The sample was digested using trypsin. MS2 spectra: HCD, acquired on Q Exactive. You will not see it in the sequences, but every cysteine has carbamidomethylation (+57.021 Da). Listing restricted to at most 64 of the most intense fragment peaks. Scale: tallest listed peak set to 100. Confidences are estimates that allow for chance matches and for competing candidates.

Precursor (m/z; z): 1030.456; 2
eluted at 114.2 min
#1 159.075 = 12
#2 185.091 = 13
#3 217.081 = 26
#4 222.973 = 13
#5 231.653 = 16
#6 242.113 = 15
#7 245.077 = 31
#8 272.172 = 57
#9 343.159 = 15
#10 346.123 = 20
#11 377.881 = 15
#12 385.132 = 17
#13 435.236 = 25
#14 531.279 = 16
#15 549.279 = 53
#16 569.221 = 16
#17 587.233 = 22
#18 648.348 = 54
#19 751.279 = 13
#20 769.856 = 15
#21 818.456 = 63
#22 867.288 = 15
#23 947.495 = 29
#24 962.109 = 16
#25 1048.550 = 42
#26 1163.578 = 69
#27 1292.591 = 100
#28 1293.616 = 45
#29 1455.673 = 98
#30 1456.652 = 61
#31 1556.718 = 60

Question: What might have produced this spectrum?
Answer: DETGTTYEDTEGLVNYPR (confidence 99%)

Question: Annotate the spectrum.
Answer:
ion	m/z
y2+	272.172
y3+	435.236
y4+	549.279
y5+	648.348
y7+	818.456
y8+	947.495
y9+	1048.550
y10+	1163.578
y12+	1455.673
y13+	1556.718
b2+	245.077
b3+	346.123
y13-H2O++	769.856
b4-H2O+	385.132
b6-H2O+	587.233
a2+	217.081
int. TG	159.075

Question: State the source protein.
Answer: Uncharacterized protein (aq_1630, O67552), residues 229 to 246.

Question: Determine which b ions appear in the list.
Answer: b2 and b3.